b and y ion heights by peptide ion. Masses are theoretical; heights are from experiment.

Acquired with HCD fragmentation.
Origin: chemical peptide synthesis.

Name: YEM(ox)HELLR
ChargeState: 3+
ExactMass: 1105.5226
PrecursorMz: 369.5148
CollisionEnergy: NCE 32
data:
- [175.119, 53.6, "y1"]
- [201.147, 0.7, "y3++"]
- [288.203, 33.6, "y2"]
- [289.107, 0.9, "b4++"]
- [293.113, 3.0, "b2"]
- [334.198, 100.0, "y5++"]
- [353.629, 0.5, "b5++"]
- [401.287, 62.2, "y3"]
- [407.716, 10.9, "y6++"]
- [440.149, 0.9, "b3"]
- [472.237, 3.5, "y7++"]
- [530.330, 94.9, "y4"]
- [577.208, 1.1, "b4"]
- [667.389, 49.1, "y5"]
- [814.424, 0.5, "y6"]

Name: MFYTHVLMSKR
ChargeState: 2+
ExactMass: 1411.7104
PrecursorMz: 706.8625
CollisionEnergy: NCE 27
data:
- [175.119, 38.0, "y1"]
- [279.116, 45.4, "b2"]
- [303.214, 26.8, "y2"]
- [390.246, 100.0, "y3"]
- [435.753, 28.6, "y7++"]
- [442.180, 10.4, "b3"]
- [486.276, 26.8, "y8++"]
- [521.286, 19.9, "y4"]
- [543.227, 14.1, "b4"]
- [567.808, 62.8, "y9++"]
- [634.370, 69.2, "y5"]
- [641.342, 42.7, "y10++"]
- [680.286, 17.8, "b5"]
- [733.439, 42.0, "y6"]
- [779.354, 26.0, "b6"]
- [870.498, 62.7, "y7"]
- [892.439, 11.0, "b7"]
- [971.545, 49.5, "y8"]
- [1023.479, 11.4, "b8"]
- [1134.609, 34.1, "y9"]

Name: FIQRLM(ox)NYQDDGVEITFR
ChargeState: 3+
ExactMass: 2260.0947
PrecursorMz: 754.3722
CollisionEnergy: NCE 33
data:
- [175.119, 22.4, "y1"]
- [261.160, 16.6, "b2"]
- [322.187, 12.7, "y2"]
- [389.218, 3.0, "b3"]
- [403.223, 3.5, "b6++"]
- [423.235, 31.3, "y3"]
- [460.245, 7.3, "b7++"]
- [536.319, 45.4, "y4"]
- [541.776, 8.6, "b8++"]
- [545.319, 19.1, "b4"]
- [658.404, 17.1, "b5"]
- [665.362, 100.0, "y5"]
- [764.430, 16.6, "y6"]
- [805.439, 27.1, "b6"]
- [821.452, 75.8, "y7"]
- [919.482, 35.1, "b7"]
- [936.479, 49.5, "y8"]
- [1000.978, 14.3, "y16++"]
- [1051.505, 81.6, "y9"]
- [1082.545, 18.9, "b8"]
- [1179.564, 28.7, "y10"]

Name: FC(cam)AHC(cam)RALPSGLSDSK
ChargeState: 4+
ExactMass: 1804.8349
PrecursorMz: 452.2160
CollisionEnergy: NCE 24
data:
- [147.113, 6.5, "y1"]
- [218.606, 9.1, "y4++"]
- [234.145, 35.3, "y2"]
- [275.148, 6.0, "y5++"]
- [301.795, 0.8, "b7+++"]
- [303.658, 1.0, "y6++"]
- [308.106, 2.8, "b2"]
- [339.490, 8.0, "b8+++"]
- [349.172, 10.2, "y3"]
- [371.841, 4.5, "b9+++"]
- [379.143, 0.8, "b3"]
- [395.701, 5.7, "y8++"]
- [400.852, 3.9, "b10+++"]
- [416.671, 1.8, "b6++"]
- [419.859, 1.5, "b11+++"]
- [436.204, 89.3, "y4"]
- [476.574, 0.6, "y13+++"]
- [486.564, 1.3, "b13+++"]
- [500.253, 2.0, "y14+++"]
- [508.731, 68.0, "b8++"]
- [516.202, 1.2, "b4"]
- [549.288, 12.0, "y5"]
- [553.596, 4.7, "y15+++"]
- [553.917, 3.4, "b15+++"]
- [557.258, 5.2, "b9++"]
- [600.774, 11.3, "b10++"]
- [606.309, 21.9, "y6"]
- [629.284, 100.0, "b11++"]
- [645.827, 0.9, "y12++"]
- [685.826, 8.4, "b12++"]
- [693.341, 7.8, "y7"]
- [903.371, 0.7, "b7"]
- [1016.455, 7.7, "b8"]

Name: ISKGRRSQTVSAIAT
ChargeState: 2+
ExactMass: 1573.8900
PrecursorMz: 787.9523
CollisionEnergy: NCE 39
data:
- [120.066, 14.7, "y1"]
- [191.103, 25.0, "y2"]
- [201.123, 16.3, "b2"]
- [457.270, 8.9, "b8++"]
- [507.794, 14.2, "b9++"]
- [542.341, 11.0, "b5"]
- [557.328, 15.5, "b10++"]
- [561.324, 6.1, "y6"]
- [600.844, 48.0, "b11++"]
- [636.363, 100.0, "b12++"]
- [692.905, 53.1, "b13++"]
- [698.442, 7.1, "b6"]
- [728.423, 37.2, "b14++"]
- [1033.564, 5.3, "y10"]
- [1271.718, 5.9, "b12"]

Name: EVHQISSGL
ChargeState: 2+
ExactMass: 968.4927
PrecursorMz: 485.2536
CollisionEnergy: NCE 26
data:
- [132.102, 76.1, "y1"]
- [189.123, 100.0, "y2"]
- [229.118, 1.5, "b2"]
- [276.155, 31.8, "y3"]
- [304.164, 1.0, "b5++"]
- [347.680, 1.8, "b6++"]
- [363.187, 14.0, "y4"]
- [366.177, 16.8, "b3"]
- [391.196, 1.5, "b7++"]
- [419.706, 4.5, "b8++"]
- [494.236, 39.0, "b4"]
- [604.330, 0.5, "y6"]
- [607.320, 43.9, "b5"]
- [694.352, 27.3, "b6"]
- [741.389, 3.2, "y7"]
- [781.384, 10.9, "b7"]
- [838.405, 29.1, "b8"]
- [840.457, 0.2, "y8"]

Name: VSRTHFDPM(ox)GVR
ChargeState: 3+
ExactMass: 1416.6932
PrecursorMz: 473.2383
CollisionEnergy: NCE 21
data:
- [175.119, 1.2, "y1"]
- [288.152, 26.8, "y5++"]
- [291.161, 10.6, "b5++"]
- [331.209, 1.7, "y3"]
- [345.666, 1.9, "y6++"]
- [364.696, 16.5, "b6++"]
- [419.200, 7.0, "y7++"]
- [422.209, 100.0, "b7++"]
- [478.244, 1.2, "y4"]
- [544.253, 1.3, "b9++"]
- [575.297, 50.4, "y5"]
- [581.315, 14.6, "b5"]
- [616.304, 1.2, "y10++"]
- [622.298, 1.8, "b11++"]
- [659.820, 7.5, "y11++"]
- [690.324, 10.4, "y6"]
- [837.392, 2.0, "y7"]
- [843.411, 13.4, "b7"]

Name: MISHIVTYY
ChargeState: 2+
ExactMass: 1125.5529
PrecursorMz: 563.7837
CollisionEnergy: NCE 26
data:
- [182.081, 100.0, "y1"]
- [345.145, 18.2, "y2"]
- [469.223, 4.8, "b4"]
- [582.307, 9.5, "b5"]
- [681.375, 13.7, "b6"]
- [782.423, 16.9, "b7"]
- [882.436, 4.4, "y7"]